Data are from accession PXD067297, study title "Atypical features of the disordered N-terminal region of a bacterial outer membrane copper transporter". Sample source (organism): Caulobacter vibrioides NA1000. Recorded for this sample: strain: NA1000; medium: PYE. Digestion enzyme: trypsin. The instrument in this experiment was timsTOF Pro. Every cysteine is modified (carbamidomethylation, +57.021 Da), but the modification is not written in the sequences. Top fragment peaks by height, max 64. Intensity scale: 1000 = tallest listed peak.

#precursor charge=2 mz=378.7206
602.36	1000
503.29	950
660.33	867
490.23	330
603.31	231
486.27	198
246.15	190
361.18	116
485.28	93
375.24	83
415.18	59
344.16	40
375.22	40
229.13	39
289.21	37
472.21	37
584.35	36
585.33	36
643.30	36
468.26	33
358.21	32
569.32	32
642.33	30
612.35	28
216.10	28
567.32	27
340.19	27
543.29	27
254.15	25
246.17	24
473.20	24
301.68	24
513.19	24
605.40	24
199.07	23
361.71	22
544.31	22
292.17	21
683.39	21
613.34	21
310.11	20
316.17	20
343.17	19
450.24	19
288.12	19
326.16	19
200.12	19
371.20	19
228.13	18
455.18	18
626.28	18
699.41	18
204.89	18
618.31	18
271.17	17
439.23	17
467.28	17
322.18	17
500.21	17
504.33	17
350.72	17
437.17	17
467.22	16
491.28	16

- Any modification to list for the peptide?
  No, there is none to report.

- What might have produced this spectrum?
  GPVQSLR (95%)

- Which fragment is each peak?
  216.10 [int(QS)], 228.13 [int(VQ)], 254.15 [b3], 271.17 [y2-17], 301.68 [y5^2], 358.21 [y3-17], 375.24 [y3], 485.28 [y4-18], 486.27 [y4-17], 503.29 [y4], 584.35 [y5-18], 585.33 [y5-17], 602.36 [y5], 699.41 [y6]

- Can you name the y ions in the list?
  y3, y4, y5 and y6.

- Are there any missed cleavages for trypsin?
  No.

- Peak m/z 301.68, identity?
  The ion y5^2 accounts for m/z 301.68: the last 5 residues (VQSLR), charge 2+.